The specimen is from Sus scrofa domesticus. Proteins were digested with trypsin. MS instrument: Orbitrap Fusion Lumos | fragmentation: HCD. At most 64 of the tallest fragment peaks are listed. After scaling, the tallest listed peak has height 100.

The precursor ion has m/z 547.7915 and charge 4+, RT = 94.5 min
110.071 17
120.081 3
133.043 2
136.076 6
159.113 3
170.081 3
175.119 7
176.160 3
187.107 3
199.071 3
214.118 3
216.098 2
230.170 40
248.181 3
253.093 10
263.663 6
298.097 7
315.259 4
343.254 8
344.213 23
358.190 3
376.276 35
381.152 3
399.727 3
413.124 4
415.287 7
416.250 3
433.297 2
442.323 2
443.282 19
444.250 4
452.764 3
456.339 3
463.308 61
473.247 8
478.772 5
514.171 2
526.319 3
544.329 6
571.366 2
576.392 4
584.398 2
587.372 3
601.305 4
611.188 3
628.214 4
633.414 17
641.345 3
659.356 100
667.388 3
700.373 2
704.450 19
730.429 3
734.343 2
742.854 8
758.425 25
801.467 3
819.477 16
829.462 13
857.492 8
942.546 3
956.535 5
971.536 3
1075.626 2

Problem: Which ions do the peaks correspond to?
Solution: y1 at 376.276, y2 at 463.308, y3 at 576.392, y4 at 633.414, y5 at 704.450, y6 at 819.477, y7 at 956.535, y7^2 at 478.772, b1 at 344.213, b2 at 443.282, b3 at 544.329, b4 at 659.356, b5 at 758.425, b6 at 857.492, b7 at 971.536, b11^2 at 742.854, y6-H2O at 801.467, b3-H2O at 526.319, b4-H2O at 641.345, b11-NH3^2 at 734.343, a2 at 415.287, a5 at 730.429, int(VN) at 214.118, int(NT) at 216.098, int(HD) at 253.093, int(C[+57.0215]H) at 298.097, int(HDAG) at 381.152, int(C[+57.0215]HD) at 413.124, int(TC[+57.0215]HD) at 514.171, immonium H at 110.071, immonium C(cam) at 133.043, cleaved tag at 230.170

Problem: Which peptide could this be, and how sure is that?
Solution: [+229.1629]-NVTDVVNTC[+57.0215]HDAGISK[+229.1629]
Estimated probability: 99%